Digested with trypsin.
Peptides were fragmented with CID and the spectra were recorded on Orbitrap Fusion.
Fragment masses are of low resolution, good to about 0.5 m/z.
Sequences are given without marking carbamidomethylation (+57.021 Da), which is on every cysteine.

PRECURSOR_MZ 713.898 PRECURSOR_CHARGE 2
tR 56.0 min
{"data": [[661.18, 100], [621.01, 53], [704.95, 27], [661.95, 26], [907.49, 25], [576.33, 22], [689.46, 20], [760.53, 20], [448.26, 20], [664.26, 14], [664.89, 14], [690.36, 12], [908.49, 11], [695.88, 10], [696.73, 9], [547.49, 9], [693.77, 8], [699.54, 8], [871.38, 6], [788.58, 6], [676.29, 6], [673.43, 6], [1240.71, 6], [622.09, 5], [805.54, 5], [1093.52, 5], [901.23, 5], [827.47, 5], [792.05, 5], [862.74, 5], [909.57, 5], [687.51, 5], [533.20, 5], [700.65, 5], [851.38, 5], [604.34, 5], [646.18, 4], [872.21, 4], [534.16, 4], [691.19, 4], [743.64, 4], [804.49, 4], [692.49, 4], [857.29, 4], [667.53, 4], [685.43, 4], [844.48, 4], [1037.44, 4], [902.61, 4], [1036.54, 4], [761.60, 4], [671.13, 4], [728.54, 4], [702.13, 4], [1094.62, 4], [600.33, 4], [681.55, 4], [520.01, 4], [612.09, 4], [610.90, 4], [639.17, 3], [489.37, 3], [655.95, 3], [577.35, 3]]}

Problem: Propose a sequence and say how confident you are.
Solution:
#1 VSFGEFALKSVSR [confident, 99%]

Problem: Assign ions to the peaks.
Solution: 448.26: y4, 547.49: y10^2+, 576.33: y5, 577.35: y5 isotope, 621.01: y11^2+, 664.26: y12^2+, 689.46: y6, 690.36: y6 isotope, 704.95: precursor-H2O^2+, 760.53: y7, 761.60: y7 isotope, 851.38: b8, 907.49: y8, 908.49: y8 isotope, 1036.54: y9, 1093.52: y10, 1094.62: y10 isotope, 1240.71: y11

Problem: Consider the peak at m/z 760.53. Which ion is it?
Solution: The ion y7 gives the peak at m/z 760.53; it corresponds to the last 7 residues (ALKSVSR), charge 1+.

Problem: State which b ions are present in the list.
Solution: b8.